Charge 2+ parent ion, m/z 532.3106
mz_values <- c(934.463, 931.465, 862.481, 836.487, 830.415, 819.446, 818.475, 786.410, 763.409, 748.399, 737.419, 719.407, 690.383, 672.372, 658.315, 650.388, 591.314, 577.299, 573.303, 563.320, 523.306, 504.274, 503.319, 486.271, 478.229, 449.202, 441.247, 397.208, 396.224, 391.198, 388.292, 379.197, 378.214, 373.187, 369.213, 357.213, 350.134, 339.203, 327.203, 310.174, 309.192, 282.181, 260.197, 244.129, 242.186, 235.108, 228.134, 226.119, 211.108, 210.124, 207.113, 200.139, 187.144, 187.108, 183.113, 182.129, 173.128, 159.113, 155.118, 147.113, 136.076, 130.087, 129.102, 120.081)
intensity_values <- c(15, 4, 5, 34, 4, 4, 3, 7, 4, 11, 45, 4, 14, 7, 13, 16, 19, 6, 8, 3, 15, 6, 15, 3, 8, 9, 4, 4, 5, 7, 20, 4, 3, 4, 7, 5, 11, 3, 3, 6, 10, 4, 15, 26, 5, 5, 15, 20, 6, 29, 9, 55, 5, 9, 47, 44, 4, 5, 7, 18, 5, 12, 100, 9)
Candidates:
* QVVSFDKLK, secure, 99%
Elemental formula: C49H82N12O14
Theoretical neutral mass: 1062.6073 Da
Mass error: -0.7 ppm
Matched intensity: 68%
Backbone bonds with an ion: 7 of 8
Neutral mass: 1062.607 Da
Explained peaks: [(147.113, "y1"), (260.197, "y2"), (388.292, "y3"), (503.319, "y4"), (650.388, "y5"), (737.419, "y6"), (369.213, "y6^2+"), (836.487, "y7"), (228.134, "b2"), (327.203, "b3"), (129.102, "y1-H2O"), (130.087, "y1-NH3"), (242.186, "y2-H2O"), (719.407, "y6-H2O"), (818.475, "y7-H2O"), (210.124, "b2-H2O"), (211.108, "b2-NH3"), (309.192, "b3-H2O"), (310.174, "b3-NH3"), (396.224, "b4-H2O"), (397.208, "b4-NH3"), (658.315, "b6-H2O"), (786.410, "b7-H2O"), (200.139, "a2"), (523.306, "p-H2O^2+"), (159.113, "internal VS-CO"), (187.108, "internal VS"), (207.113, "internal SF-CO"), (235.108, "internal SF"), (244.129, "internal DK"), (350.134, "internal SFD"), (357.213, "internal DKL"), (391.198, "internal FDK"), (449.202, "internal VSFD"), (478.229, "internal SFDK"), (120.081, "imm. F")]

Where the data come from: Experimental condition: run type: standard. Ions fragmented via HCD. Material: synthetic peptides.